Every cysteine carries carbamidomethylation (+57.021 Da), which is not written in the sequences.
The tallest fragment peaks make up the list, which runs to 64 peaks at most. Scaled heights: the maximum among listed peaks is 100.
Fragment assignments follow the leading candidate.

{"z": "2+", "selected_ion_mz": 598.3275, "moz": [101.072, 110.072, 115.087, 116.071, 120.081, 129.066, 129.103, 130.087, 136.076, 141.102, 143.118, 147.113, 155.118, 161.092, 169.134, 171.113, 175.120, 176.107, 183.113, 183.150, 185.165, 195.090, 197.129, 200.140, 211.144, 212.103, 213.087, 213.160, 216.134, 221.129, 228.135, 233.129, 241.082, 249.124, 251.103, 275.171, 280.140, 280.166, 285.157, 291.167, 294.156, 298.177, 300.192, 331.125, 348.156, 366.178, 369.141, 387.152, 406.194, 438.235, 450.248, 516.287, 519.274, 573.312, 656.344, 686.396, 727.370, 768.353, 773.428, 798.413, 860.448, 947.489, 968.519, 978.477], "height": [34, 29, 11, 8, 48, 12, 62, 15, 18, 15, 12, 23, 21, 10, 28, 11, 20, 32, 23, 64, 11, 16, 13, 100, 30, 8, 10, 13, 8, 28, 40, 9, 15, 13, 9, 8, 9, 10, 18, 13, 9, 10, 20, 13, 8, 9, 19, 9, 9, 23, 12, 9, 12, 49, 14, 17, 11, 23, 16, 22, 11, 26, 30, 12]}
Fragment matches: y1+ at 147.113; y3+ at 291.167; y4+ at 406.194; y5+ at 519.274; y6+ at 656.344; y7+ at 727.370; y8+ at 798.413; y10+ at 968.519; b2+ at 228.135; b3+ at 285.157; y1-H2O+ at 129.103; y1-NH3+ at 130.087; b8-NH3+ at 773.428; a2+ at 200.140; int AAH at 280.140; int HID at 366.178; Imm-H at 110.072
Matches: {"NIGIAAHIDSGK": "99%"}
Molecular formula: C51H86N16O17
Mass error: +4.0 ppm
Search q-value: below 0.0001
Protein match: Elongation factor G, mitochondrial (mef1, Q7SH14)
Location: 103-114
Measured neutral mass: 1194.640 Da

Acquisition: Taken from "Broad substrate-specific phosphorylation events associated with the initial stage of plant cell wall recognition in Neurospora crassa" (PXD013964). The sample originates from Neurospora crassa. Experimental condition: strain: FGSC 2489; genotype: wild type; medium: Vogel's salts, pre-grown on 2% sucrose; treatment: D-galacturonic acid + L-rhamnose; dose: 1 mM each; time: 2 minute. Protease: trypsin. The instrument used was Q Exactive.